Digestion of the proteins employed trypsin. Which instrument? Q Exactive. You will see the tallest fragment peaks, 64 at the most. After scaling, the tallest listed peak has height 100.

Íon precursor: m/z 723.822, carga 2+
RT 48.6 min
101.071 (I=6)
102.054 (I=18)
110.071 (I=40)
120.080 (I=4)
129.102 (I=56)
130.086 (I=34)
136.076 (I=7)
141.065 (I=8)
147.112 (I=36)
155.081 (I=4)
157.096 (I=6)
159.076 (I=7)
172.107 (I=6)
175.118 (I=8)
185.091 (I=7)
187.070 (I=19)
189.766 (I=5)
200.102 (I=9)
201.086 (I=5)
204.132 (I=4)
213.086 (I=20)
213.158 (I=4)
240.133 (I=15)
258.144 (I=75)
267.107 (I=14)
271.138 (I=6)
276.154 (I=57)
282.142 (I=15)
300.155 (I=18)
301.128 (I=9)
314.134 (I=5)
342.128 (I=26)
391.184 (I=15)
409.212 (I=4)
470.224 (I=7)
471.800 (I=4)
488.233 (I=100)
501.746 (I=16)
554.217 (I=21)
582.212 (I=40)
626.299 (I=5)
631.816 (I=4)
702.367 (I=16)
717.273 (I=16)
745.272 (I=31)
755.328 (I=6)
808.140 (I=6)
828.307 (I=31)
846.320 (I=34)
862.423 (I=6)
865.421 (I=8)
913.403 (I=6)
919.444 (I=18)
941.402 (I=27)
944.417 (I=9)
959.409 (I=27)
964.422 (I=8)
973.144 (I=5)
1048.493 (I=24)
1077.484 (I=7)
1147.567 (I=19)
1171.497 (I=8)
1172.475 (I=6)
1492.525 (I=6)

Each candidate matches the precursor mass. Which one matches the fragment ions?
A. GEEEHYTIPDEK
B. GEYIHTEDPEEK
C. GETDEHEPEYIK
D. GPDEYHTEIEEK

A - GEEEHYTIPDEK. Tally of matched b and y ions: 13 for A, 4 for B, 2 for C and 5 for D.

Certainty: 99%
Fragment ions: y(1) (147.112); y(2) (276.154); y(3) (391.184); y(4) (488.233); y(6) (702.367); y(7) (865.421); y(8)^2 (501.746); b(2) (187.070); b(5) (582.212); b(6) (745.272); b(7) (846.320); b(8) (959.409); b(10) (1171.497); y(1)-H2O (129.102); y(1)-NH3 (130.086); y(2)-H2O (258.144); y(4)-H2O (470.224); b(7)-H2O (828.307); b(8)-H2O (941.402); a(2) (159.076); a(5) (554.217); internal-PD-CO (185.091); internal-PD (213.086); internal-EH (267.107); internal-HY (301.128); internal-PDE (342.128); imm E (102.054); imm H (110.071); imm Y (136.076)